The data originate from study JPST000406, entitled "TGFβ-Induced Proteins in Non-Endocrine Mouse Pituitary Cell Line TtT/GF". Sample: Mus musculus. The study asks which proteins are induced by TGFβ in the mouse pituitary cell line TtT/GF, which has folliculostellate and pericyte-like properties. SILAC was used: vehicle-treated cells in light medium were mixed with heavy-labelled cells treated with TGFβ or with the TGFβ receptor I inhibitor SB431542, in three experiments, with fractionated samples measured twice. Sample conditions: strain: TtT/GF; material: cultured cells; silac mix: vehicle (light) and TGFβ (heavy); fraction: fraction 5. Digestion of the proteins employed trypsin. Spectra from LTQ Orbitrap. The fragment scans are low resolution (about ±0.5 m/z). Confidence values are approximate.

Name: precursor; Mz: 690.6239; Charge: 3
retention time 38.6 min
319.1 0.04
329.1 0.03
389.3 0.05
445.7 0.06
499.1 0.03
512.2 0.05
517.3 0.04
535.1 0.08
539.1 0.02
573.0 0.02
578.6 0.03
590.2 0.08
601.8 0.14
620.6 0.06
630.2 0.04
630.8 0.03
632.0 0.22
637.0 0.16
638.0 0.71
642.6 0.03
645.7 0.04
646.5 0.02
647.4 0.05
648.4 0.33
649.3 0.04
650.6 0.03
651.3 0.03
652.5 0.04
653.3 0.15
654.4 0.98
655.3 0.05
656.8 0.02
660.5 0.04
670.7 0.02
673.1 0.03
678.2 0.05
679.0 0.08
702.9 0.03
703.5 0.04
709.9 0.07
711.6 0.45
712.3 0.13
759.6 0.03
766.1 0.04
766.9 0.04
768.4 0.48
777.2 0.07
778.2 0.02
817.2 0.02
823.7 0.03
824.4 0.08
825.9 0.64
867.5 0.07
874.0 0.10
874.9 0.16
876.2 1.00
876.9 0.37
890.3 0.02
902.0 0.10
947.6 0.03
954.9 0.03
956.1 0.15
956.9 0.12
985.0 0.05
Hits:
* TGC[Carbamidomethyl]TDINEC[Carbamidomethyl]EIGAHNC[Carbamidomethyl]GR[Label:13C(6)]	secure, 99%
Mods: carbamidomethylation on C3, carbamidomethylation on C9, carbamidomethylation on C16 and a heavy SILAC label on R18; Monoisotopic mass: 2068.8456 Da; Backbone bonds with an ion: 11 of 17; Measured neutral mass: 2068.850 Da
Fragment annotation:
319.1 0.04 "b3"
329.1 0.03 "n/a"
389.3 0.05 "n/a"
445.7 0.06 "n/a"
499.1 0.03 "n/a"
512.2 0.05 "y4"
517.3 0.04 "n/a"
535.1 0.08 "b5"
539.1 0.02 "n/a"
573.0 0.02 "n/a"
578.6 0.03 "n/a"
590.2 0.08 "y10 2+"
601.8 0.14 "n/a"
620.6 0.06 "n/a"
630.2 0.04 "b6-H2O"
630.8 0.03 "n/a"
632.0 0.22 "n/a"
637.0 0.16 "n/a"
638.0 0.71 "y16 3+"
642.6 0.03 "n/a"
645.7 0.04 "n/a"
646.5 0.02 "n/a"
647.4 0.05 "n/a"
648.4 0.33 "b6"
649.3 0.04 "n/a"
650.6 0.03 "n/a"
651.3 0.03 "n/a"
652.5 0.04 "n/a"
653.3 0.15 "n/a"
654.4 0.98 "y11 2+"
655.3 0.05 "n/a"
656.8 0.02 "n/a"
660.5 0.04 "n/a"
670.7 0.02 "n/a"
673.1 0.03 "n/a"
678.2 0.05 "n/a"
679.0 0.08 "n/a"
702.9 0.03 "n/a"
703.5 0.04 "n/a"
709.9 0.07 "n/a"
711.6 0.45 "n/a"
712.3 0.13 "y12 2+"
759.6 0.03 "n/a"
766.1 0.04 "n/a"
766.9 0.04 "n/a"
768.4 0.48 "y13 2+"
777.2 0.07 "y7"
778.2 0.02 "y7 M+1"
817.2 0.02 "n/a"
823.7 0.03 "n/a"
824.4 0.08 "n/a"
825.9 0.64 "y14 2+"
867.5 0.07 "n/a"
874.0 0.10 "n/a"
874.9 0.16 "n/a"
876.2 1.00 "y15 2+"
876.9 0.37 "n/a"
890.3 0.02 "y8"
902.0 0.10 "n/a"
947.6 0.03 "n/a"
954.9 0.03 "n/a"
956.1 0.15 "y16 2+"
956.9 0.12 "n/a"
985.0 0.05 "y17 2+"